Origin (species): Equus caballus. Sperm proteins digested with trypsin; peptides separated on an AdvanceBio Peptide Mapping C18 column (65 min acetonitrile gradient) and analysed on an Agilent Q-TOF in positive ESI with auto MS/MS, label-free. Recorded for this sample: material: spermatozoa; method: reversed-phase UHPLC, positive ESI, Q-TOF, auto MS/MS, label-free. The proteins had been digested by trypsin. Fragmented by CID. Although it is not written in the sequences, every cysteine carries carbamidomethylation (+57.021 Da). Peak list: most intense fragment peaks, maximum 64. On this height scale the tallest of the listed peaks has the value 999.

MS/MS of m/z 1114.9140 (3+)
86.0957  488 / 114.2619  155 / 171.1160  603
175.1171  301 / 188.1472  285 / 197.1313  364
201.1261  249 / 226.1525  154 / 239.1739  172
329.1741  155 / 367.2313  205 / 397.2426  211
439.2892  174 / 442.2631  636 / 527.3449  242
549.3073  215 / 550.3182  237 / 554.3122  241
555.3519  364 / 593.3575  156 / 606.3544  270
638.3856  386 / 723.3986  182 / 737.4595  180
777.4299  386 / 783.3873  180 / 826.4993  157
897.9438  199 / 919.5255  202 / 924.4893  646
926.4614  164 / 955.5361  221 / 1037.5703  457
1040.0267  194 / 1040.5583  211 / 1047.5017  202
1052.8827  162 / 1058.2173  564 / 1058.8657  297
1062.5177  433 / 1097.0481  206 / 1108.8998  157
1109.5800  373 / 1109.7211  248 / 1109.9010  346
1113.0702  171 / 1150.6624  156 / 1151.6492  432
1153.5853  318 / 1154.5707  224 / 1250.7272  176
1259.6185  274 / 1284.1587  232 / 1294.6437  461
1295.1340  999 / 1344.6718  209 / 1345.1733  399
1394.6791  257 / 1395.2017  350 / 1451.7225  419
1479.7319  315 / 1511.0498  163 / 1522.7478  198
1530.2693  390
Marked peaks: y1 +R 175.12 | y4 +NIF 549.31 | y6 +ID 777.43 | y7 +F 924.49 | y8 +L 1037.57 | y9 +L 1150.66 | y18(2+) 1113.07 | y21(2+) +AEY 1294.64 | y23(2+) +TV 1394.68 | y25(2+) +GL 1479.73 | y26(2+) +T 1530.27 | y27(3+) +L 1058.22 | b2 +VA 171.12 | b5 +LTG 442.26 | b6 +L 555.35 | b9 +TVA 826.50 | b10 +E 955.54 | b19(2+) 1047.50 | b20(2+) +V 1097.05 | b21(2+) +L 1153.59 | b4-H2O 367.23 | b7-H2O 638.39 | b8-H2O 737.46 | precursor-H2O(3+) 1108.90 | immonium L/I 86.10 | y21(2+) iso1 1295.13
Proposed sequence: VALTGLTVAEYFRDQEGQDVLLFIDNIFR - 99%
Chemical formula: C153H236N38O46 | Calculated mass: 3341.7296 Da | Bonds covered: 16 of 28 | Observed mass: 3341.720 Da | Residues the ladder does not order: V1-A2, T7-V8, F12-D19, I24-D25, N26-F28